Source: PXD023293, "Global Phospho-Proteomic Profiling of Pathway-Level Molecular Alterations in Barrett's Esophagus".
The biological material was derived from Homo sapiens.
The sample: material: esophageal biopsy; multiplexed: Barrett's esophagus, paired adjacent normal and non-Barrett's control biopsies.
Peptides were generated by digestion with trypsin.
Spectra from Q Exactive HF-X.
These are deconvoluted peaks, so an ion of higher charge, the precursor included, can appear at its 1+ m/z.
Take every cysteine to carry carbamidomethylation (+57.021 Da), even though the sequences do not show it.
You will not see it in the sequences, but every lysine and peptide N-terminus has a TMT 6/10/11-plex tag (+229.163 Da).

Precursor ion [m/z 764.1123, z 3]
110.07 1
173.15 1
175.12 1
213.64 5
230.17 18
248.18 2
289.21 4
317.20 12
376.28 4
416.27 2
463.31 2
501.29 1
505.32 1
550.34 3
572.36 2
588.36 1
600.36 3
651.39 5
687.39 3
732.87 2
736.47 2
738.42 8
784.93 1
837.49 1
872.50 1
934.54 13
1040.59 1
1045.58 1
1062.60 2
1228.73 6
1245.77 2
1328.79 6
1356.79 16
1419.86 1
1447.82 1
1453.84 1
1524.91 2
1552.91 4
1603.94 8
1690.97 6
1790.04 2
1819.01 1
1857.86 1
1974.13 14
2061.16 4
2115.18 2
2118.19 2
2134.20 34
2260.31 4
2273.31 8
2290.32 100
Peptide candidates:
  SPSVSPSKQPVSTSSK (99%)
Mods: only the fixed ones | Monoisotopic mass: 2289.3149 Da | Bonds covered: 13 of 15 | Source protein: Syndetin (VPS50, Q96JG6) | Residues the ladder does not order: P2-S3, P6-S7
Annotation: {"cleaved tag": 230.17, "a1": 289.21, "b1": 317.20, "y1": 376.28, "y2": 463.31, "b3": 501.29, "y3": 550.34, "a4": 572.36, "b4": 600.36, "y4": 651.39, "b5": 687.39, "y5": 738.42, "y6": 837.49, "y7": 934.54, "y8-17": 1045.58, "y8": 1062.60, "b8": 1228.73, "a9": 1328.79, "b9": 1356.79, "y9": 1419.86, "b10": 1453.84, "a11": 1524.91, "b11": 1552.91, "y11": 1603.94, "y12": 1690.97, "y13": 1790.04, "y15": 1974.13, "precursor": 2290.32}